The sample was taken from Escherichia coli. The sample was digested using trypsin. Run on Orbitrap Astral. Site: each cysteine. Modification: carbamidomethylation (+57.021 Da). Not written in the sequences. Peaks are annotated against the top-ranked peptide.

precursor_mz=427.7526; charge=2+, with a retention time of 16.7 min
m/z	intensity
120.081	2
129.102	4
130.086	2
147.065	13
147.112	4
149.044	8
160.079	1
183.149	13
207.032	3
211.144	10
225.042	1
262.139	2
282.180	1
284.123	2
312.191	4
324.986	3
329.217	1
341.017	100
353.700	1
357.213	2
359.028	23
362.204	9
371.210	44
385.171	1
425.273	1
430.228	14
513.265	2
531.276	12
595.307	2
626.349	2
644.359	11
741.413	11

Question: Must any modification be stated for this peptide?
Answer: No reportable modification.

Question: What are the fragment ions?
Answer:
* 147.112 = y1 +K
* 262.139 = y2 +D
* 430.228 = y4 +PA
* 531.276 = y5 +T
* 644.359 = y6 +L
* 741.413 = y7 +P
* 371.210 = y7^2
* 211.144 = b2 +LP
* 425.273 = b4 +LT
* 129.102 = y1-H2O
* 130.086 = y1-NH3
* 513.265 = y5-H2O
* 626.349 = y6-H2O
* 362.204 = y7-H2O^2
* 183.149 = a2
* 284.123 = internal PAD
* 312.191 = internal PLT
* 385.171 = internal TPAD
* 595.307 = internal PLTPAD

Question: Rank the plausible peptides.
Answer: LPLTPADK
How sure: very strong, 99%

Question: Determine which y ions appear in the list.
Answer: y1, y2, y4, y5, y6 and y7.

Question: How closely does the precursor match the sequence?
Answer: Calculation gives m/z 427.7527, hence an error of -0.3 ppm.

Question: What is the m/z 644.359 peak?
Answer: The signal at m/z 644.359 is annotated y6: the last 6 residues (LTPADK), charge 1+.